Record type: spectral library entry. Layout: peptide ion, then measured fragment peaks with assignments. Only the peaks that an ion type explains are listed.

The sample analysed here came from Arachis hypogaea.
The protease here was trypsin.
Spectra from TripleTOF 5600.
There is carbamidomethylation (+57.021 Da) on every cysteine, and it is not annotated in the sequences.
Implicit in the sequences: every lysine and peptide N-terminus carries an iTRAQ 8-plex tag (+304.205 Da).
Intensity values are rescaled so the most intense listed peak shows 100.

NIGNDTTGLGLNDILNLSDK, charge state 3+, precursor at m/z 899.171
305.2120 52 cleaved tag
419.2535 57 b1
451.3132 66 y1
532.3328 42 b2
566.3531 29 y2
653.3760 100 y3
703.4020 22 b4
766.4526 36 y4
818.4448 34 b5
863.4750 32 y5-NH3
880.4969 62 y5
993.5815 51 y6
1002.5280 21 b7-H2O
1020.5176 50 b7
1077.5450 36 b8
1106.6819 19 y7
1190.6492 31 b9
1589.8177 33 b13
Match probability: 99%

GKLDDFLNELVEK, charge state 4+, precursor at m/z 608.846
305.2075 22 cleaved tag
362.2249 16 b1
451.3108 88 y1
562.3523 43 y2-H2O
569.3425 34 b5^2
580.3528 100 y2
634.3691 19 b6-NH3^2
642.8817 28 b6^2
679.4305 40 y3
820.9438 63 b9^2
1022.6324 25 b4
1284.7155 47 b6
1397.8073 35 b7
1511.8519 63 b8
1623.8956 16 b9-NH3
Match probability: 99%

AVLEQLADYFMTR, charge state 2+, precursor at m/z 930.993
136.0765 25 imm Y
175.1174 38 y1
305.2087 24 cleaved tag
376.2470 100 b1
390.1800 15 y3-NH3
475.3242 20 b2
588.4058 29 b3
717.3205 46 y5
845.4865 27 b5
1029.6158 15 b7
1144.5598 18 y9
1273.5859 21 y10
1386.6566 36 y11
1485.7162 20 y12
Match probability: 99%

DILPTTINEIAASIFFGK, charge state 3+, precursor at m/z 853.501
305.2122 68 cleaved tag
314.1697 26 int EIA
357.1785 34 int INE
420.2324 64 b1
451.3185 100 y1
508.3350 46 y2
527.2784 39 int PTTIN
533.3319 43 b2
618.4188 25 a3
655.4070 54 y3
656.3289 32 int PTTINE
802.4822 75 y4
915.5724 34 y5
927.5289 43 b6-H2O
1002.5778 45 y6
1040.6307 26 b7-H2O
1144.6766 31 y8
1301.7218 98 b9
Match probability: 99%